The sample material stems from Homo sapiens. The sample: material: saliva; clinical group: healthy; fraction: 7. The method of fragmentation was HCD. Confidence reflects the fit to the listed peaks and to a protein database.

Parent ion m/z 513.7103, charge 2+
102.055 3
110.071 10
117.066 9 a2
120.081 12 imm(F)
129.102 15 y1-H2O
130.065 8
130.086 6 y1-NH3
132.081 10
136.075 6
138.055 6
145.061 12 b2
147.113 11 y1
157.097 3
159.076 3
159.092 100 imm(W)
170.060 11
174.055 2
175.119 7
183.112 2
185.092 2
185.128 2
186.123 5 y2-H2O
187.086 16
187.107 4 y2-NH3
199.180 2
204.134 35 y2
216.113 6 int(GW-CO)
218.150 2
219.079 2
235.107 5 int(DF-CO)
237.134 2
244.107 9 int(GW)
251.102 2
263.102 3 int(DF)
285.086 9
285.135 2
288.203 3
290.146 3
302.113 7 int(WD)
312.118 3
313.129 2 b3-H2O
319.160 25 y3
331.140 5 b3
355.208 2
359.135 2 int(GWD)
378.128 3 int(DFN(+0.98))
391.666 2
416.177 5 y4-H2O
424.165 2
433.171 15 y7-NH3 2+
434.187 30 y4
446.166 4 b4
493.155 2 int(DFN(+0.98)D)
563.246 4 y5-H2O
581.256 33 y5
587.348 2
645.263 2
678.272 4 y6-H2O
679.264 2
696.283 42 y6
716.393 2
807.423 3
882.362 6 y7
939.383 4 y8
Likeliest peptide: SGWDFN(+0.98)DGK
Probability correct: 0.99
Mods: deamidation on N6
Error: -2.9 ppm
Measured neutral mass: 1025.406 Da
Residues the ladder does not order: none